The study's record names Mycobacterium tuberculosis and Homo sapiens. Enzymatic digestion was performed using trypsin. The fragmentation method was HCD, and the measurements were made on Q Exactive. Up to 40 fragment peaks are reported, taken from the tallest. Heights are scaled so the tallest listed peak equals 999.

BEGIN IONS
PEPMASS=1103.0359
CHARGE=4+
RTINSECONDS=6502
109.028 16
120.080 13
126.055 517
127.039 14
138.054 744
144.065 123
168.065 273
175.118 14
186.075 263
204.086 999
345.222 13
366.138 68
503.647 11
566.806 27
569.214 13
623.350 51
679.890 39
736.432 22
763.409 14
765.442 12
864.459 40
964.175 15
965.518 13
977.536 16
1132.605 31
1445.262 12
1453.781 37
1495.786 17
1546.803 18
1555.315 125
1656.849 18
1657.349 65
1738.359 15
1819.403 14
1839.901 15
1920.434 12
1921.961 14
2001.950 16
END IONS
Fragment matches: 175.12 -> y1 +R, 345.22 -> y3 +GL, 763.41 -> y7, 864.46 -> y8 +T, 977.54 -> y9 +L, 1132.61 -> b10, 566.81 -> b10++, 623.35 -> b11++ +L, 679.89 -> b12++ +L, 736.43 -> b13++ +L, 965.52 -> b18++, 138.05 -> ox HexNAc fragment, 144.07 -> ox HexNAc fragment, 168.07 -> ox HexNAc-2H2O, 186.08 -> ox HexNAc-H2O, 204.09 -> ox HexNAc, 366.14 -> ox HexHexNAc, 1453.78 -> Y0++, 1555.32 -> Y1++, 1656.85 -> Y2++, 1657.35 -> Y2++ isotope
Suggested sequence: LSLHRPALEDLLLGSEAN(+1501.56)LTCTLTGLR selected as M+1
Estimated probability: 90%
Matched intensity: 80%
Order not shown by the fragments: L1-D10, G14-N18, C21-T24, G25-L26